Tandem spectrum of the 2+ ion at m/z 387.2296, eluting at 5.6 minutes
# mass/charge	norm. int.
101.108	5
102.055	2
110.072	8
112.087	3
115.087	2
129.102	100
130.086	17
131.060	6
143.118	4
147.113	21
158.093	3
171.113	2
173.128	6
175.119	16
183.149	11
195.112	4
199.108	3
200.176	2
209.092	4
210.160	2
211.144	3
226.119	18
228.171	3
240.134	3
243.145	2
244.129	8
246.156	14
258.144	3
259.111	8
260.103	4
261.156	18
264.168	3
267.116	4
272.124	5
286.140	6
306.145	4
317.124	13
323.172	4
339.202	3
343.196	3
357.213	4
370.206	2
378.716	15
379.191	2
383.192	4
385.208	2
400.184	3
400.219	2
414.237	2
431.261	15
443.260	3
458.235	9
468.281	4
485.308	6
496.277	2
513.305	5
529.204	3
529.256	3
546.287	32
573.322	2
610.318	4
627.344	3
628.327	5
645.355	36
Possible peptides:
1. KVDGLNK, probability 99%
Modified residues: none | Molecular formula: C33H60N10O11 | Monoisotopic mass: 772.4443 Da | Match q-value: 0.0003 | From protein: Filamin-A-interacting protein 1 (FILIP1, Q7Z7B0)
Annotation: 129.102 is y1-H2O, 645.355 is y6, 546.287 is y5, 147.113 is y1, 261.156 is y2, 130.086 is y1-NH3, 378.716 is precursor-NH3++, 431.261 is y4, 244.129 is y2-NH3, 286.140 is int. DGL, 485.308 is a5, 272.124 is int. VDG, 628.327 is y6-NH3, 101.108 is a1, 513.305 is b5, 357.213 is y3-NH3, 383.192 is b4-NH3, 143.118 is int. GL-CO, 610.318 is b6-NH3, 211.144 is b2-NH3, 627.344 is b6, 529.256 is y5-NH3, 343.196 is b3, 228.171 is b2, 400.184 is int. DGLN, 385.208 is int. VDGL, 210.160 is b2-H2O, 243.145 is y2-H2O, 171.113 is int. GL, 414.237 is y4-NH3, 496.277 is b5-NH3, 400.219 is b4, 200.176 is a2

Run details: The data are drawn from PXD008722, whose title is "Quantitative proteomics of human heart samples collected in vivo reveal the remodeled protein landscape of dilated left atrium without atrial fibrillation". Taxon: Homo sapiens. Experimental condition: material: right atrium biopsy; clinical group: mitral valve regurgitation; fraction: 10. Proteins were cut into peptides with trypsin. Spectra were recorded on Q Exactive using HCD fragmentation.